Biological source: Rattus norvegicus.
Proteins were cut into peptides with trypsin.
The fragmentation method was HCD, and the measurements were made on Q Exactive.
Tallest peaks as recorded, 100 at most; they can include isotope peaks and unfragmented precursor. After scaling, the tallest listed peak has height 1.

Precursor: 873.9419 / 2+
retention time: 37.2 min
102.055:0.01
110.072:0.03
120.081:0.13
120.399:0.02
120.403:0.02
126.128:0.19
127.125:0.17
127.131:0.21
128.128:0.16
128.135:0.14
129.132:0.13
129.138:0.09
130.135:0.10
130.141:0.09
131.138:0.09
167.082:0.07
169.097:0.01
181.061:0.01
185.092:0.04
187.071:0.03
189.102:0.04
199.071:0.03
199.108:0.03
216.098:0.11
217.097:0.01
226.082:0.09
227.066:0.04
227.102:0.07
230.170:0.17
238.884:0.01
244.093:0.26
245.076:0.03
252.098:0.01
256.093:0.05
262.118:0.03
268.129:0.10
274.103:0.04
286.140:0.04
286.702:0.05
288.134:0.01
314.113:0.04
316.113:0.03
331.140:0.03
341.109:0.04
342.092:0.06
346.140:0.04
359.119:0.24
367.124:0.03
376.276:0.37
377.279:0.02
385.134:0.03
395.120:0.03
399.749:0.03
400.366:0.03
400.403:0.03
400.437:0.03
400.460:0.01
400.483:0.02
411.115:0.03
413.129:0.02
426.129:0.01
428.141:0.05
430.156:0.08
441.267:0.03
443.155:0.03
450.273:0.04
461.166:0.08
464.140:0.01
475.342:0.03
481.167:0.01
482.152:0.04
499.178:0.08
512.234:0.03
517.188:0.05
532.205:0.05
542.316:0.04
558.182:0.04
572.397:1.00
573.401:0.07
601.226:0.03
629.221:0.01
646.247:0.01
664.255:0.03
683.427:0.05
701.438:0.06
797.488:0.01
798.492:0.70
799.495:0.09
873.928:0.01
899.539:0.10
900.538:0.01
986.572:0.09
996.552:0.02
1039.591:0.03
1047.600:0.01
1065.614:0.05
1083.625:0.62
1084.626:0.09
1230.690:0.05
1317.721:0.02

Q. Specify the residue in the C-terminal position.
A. It is lysine (K).

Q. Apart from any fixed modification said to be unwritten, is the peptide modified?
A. Yes, modified as follows: a TMT 6/10/11-plex tag on K14.

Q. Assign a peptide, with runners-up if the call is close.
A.
#1 NEDASFPSTPEPVK(tmt) [0.99]

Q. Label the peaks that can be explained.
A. 102.055 -> imm(E), 120.081 -> imm(F), 126.128 -> reporter ion, 127.125 -> reporter ion, 127.131 -> reporter ion, 128.128 -> reporter ion, 128.135 -> reporter ion, 129.132 -> reporter ion, 129.138 -> reporter ion, 130.135 -> reporter ion, 130.141 -> reporter ion, 131.138 -> reporter ion, 167.082 -> int PS-H2O, 185.092 -> int PS, 187.071 -> int DA, 199.108 -> int TP, 216.098 -> a2+, 226.082 -> b2-H2O+, 227.066 -> b2-NH3+, 227.102 -> int PE, 230.170 -> cleaved tag, 244.093 -> b2+, 245.076 -> int ED, 256.093 -> int DAS-H2O, 268.129 -> int PST-H2O, 274.103 -> int DAS, 286.140 -> int PST, 316.113 -> int EDA, 341.109 -> b3-H2O+, 342.092 -> b3-NH3+, 359.119 -> b3+, 376.276 -> y1+, 377.279 -> y1+ 13C, 413.129 -> b4-NH3+, 430.156 -> b4+, 475.342 -> y2+, 499.178 -> b5-H2O+, 512.234 -> int PSTPE, 517.188 -> b5+, 542.316 -> y8++, 572.397 -> y3+, 573.401 -> y3+ 13C, 646.247 -> b6-H2O+, 664.255 -> b6+, 683.427 -> y4-H2O+, 701.438 -> y4+, 798.492 -> y5+, 799.495 -> y5+ 13C, 899.539 -> y6+, 900.538 -> y6+ 13C, 986.572 -> y7+, 1065.614 -> y8-H2O+, 1083.625 -> y8+, 1084.626 -> y8+ 13C, 1230.690 -> y9+, 1317.721 -> y10+

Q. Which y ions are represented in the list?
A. y1, y2, y3, y4, y5, y6, y7, y8, y9 and y10.

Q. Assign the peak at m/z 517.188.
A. The peak at m/z 517.188 belongs to b5+, i.e. the first 5 residues (NEDAS), charge 1+.

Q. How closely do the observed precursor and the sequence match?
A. The deviation from the calculated m/z of 873.9410 is +1.0 ppm.

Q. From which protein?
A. Reticulon-4 (Rtn4, Q9JK11), residues 421 to 434.